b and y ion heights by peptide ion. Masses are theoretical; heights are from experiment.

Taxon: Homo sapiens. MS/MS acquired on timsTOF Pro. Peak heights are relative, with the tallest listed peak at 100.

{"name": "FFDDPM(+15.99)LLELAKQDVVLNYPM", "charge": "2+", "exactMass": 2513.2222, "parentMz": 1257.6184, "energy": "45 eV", "data": [[247.111, 67, "y(2)"], [410.171, 68, "b(3)"], [410.174, 74, "y(3)"], [524.217, 100, "y(4)"], [637.301, 50, "y(5)"], [736.370, 80, "y(6)"], [882.370, 19, "b(7)"], [995.454, 56, "b(8)"], [1124.497, 26, "b(9)"], [1206.619, 19, "y(10)"], [1237.581, 40, "b(10)"], [1277.656, 19, "y(11)"], [1390.740, 45, "y(12)"], [1564.772, 59, "b(13)"]]}

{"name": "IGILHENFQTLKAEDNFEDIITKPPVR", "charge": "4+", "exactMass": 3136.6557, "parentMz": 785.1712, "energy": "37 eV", "data": [[284.197, 43, "b(3)"], [468.293, 46, "y(4)"], [596.388, 42, "y(5)"], [697.436, 100, "y(6)"], [777.425, 16, "b(7)"], [810.520, 49, "y(7)"], [872.449, 60, "y(15)^2+"], [912.468, 76, "b(16)^2+"], [924.494, 44, "b(8)"], [936.497, 85, "y(16)^2+"], [1038.631, 50, "y(9)"], [1050.523, 79, "b(18)^2+"], [1108.037, 64, "b(19)^2+"], [1153.600, 37, "b(10)"], [1266.684, 6, "b(11)"]]}

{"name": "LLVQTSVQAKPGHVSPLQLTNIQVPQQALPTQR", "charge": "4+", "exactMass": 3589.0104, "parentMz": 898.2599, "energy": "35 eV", "data": [[326.244, 45, "b(3)"], [454.302, 38, "b(4)"], [501.278, 47, "y(4)"], [519.788, 100, "y(9)^2+"], [583.351, 28, "b(11)^2+"], [614.362, 48, "y(5)"], [633.352, 66, "y(11)^2+"], [685.399, 26, "y(6)"], [941.516, 48, "y(8)"], [942.539, 44, "b(18)^2+"], [999.081, 24, "b(19)^2+"], [1038.569, 59, "y(9)"], [1049.605, 38, "b(20)^2+"], [1068.641, 25, "b(10)"], [1106.626, 42, "b(21)^2+"], [1137.637, 13, "y(10)"], [1163.168, 46, "b(22)^2+"], [1227.197, 6, "b(23)^2+"], [1265.696, 30, "y(11)"], [1276.732, 44, "b(24)^2+"]]}

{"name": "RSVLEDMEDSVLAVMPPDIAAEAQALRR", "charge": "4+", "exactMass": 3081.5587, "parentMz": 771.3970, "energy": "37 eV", "data": [[416.205, 67, "b(7)^2+"], [480.726, 31, "b(8)^2+"], [549.823, 57, "y(10)^2+"], [581.756, 74, "b(10)^2+"], [585.336, 85, "b(5)"], [607.336, 63, "y(11)^2+"], [631.290, 86, "b(11)^2+"], [655.862, 96, "y(12)^2+"], [687.832, 73, "b(12)^2+"], [700.362, 53, "b(6)"], [704.389, 88, "y(13)^2+"], [769.909, 72, "y(14)^2+"], [772.885, 50, "b(14)^2+"], [819.443, 70, "y(15)^2+"], [831.403, 19, "b(7)"], [854.962, 82, "y(16)^2+"], [886.932, 59, "b(16)^2+"], [911.504, 100, "y(17)^2+"], [960.445, 29, "b(8)"], [1004.554, 71, "y(19)^2+"], [1162.505, 20, "b(10)"], [1261.573, 60, "b(11)"], [1374.657, 80, "b(12)"], [1544.762, 26, "b(14)"]]}

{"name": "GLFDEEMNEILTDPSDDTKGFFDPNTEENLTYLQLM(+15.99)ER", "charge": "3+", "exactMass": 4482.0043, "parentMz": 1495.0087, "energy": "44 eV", "data": [[451.197, 100, "y(3)"], [562.251, 78, "b(5)"], [564.281, 79, "y(4)"], [692.340, 27, "y(5)"], [933.949, 68, "y(15)^2+"], [1065.419, 51, "b(9)"], [1178.503, 53, "b(10)"], [1488.682, 76, "y(25)^2+"]]}

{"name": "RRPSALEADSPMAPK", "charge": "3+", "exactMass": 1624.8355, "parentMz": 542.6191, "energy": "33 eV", "data": [[244.166, 18, "y(2)"], [315.203, 56, "y(3)"], [405.733, 94, "b(7)^2+"], [446.243, 48, "y(4)"], [498.765, 73, "b(9)^2+"], [542.281, 79, "b(10)^2+"], [543.296, 65, "y(5)"], [590.807, 48, "b(11)^2+"], [656.327, 60, "b(12)^2+"], [657.324, 100, "y(13)^2+"], [691.846, 75, "b(13)^2+"]]}

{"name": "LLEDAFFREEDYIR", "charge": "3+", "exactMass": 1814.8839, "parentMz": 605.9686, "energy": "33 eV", "data": [[288.203, 25, "y(2)"], [451.266, 26, "y(3)"], [637.812, 39, "y(9)^2+"], [673.330, 41, "y(10)^2+"], [730.844, 23, "y(11)^2+"], [795.365, 44, "y(12)^2+"], [824.378, 14, "y(6)"], [851.907, 100, "y(13)^2+"]]}

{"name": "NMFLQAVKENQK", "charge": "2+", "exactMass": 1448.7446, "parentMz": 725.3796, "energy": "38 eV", "data": [[389.214, 77, "y(3)"], [393.159, 57, "b(3)"], [506.243, 100, "b(4)"], [518.257, 49, "y(4)"], [634.302, 54, "b(5)"], [646.352, 70, "y(5)"], [705.339, 68, "b(6)"], [745.420, 48, "y(6)"], [804.407, 40, "b(7)"], [816.457, 77, "y(7)"], [944.516, 41, "y(8)"], [1057.600, 46, "y(9)"], [1061.545, 19, "b(9)"], [1303.646, 52, "b(11)"]]}

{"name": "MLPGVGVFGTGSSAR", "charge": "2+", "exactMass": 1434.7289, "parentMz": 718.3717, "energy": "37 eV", "data": [[635.311, 60, "y(7)"], [782.379, 62, "y(8)"], [938.469, 12, "y(10)"], [1094.559, 58, "y(12)"], [1191.612, 100, "y(13)"]]}

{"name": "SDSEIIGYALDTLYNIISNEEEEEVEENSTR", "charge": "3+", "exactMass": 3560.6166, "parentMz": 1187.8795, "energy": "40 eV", "data": [[276.167, 14, "y(2)"], [363.199, 24, "y(3)"], [419.141, 25, "b(4)"], [477.242, 45, "y(4)"], [532.225, 64, "b(5)"], [606.284, 55, "y(5)"], [645.309, 48, "b(6)"], [675.786, 24, "y(11)^2+"], [702.330, 22, "b(7)"], [735.327, 100, "y(6)"], [740.308, 33, "y(12)^2+"], [797.329, 35, "y(13)^2+"], [834.395, 65, "y(7)"], [840.845, 39, "y(14)^2+"], [865.394, 33, "b(8)"], [897.387, 32, "y(15)^2+"], [936.431, 21, "b(9)"], [953.929, 39, "y(16)^2+"], [963.438, 33, "y(8)"], [1010.951, 49, "y(17)^2+"], [1049.515, 36, "b(10)"], [1092.480, 39, "y(9)"], [1092.482, 22, "y(18)^2+"], [1149.024, 16, "y(19)^2+"], [1164.542, 33, "b(11)"], [1199.548, 32, "y(20)^2+"], [1221.523, 11, "y(10)"], [1257.062, 30, "y(21)^2+"], [1265.590, 24, "b(12)"], [1313.604, 21, "y(22)^2+"], [1349.122, 39, "y(23)^2+"], [1350.566, 19, "y(11)"], [1378.674, 12, "b(13)"], [1430.654, 23, "y(24)^2+"], [1459.165, 20, "y(25)^2+"], [1515.707, 19, "y(26)^2+"], [1541.737, 22, "b(14)"], [1593.651, 20, "y(13)"], [1680.683, 8, "y(14)"]]}

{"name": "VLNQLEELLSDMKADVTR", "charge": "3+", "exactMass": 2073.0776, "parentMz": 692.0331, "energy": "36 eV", "data": [[213.160, 59, "b(2)"], [490.262, 26, "y(4)"], [561.299, 65, "y(5)"], [568.345, 50, "b(5)"], [689.356, 100, "y(12)^2+"], [689.394, 86, "y(6)"], [753.877, 65, "y(13)^2+"], [810.419, 51, "y(14)^2+"], [820.435, 7, "y(7)"], [826.430, 39, "b(7)"], [874.448, 71, "y(15)^2+"], [931.470, 61, "y(16)^2+"], [939.515, 49, "b(8)"], [1022.494, 53, "y(9)"], [1135.578, 32, "y(10)"], [1619.831, 7, "y(14)"]]}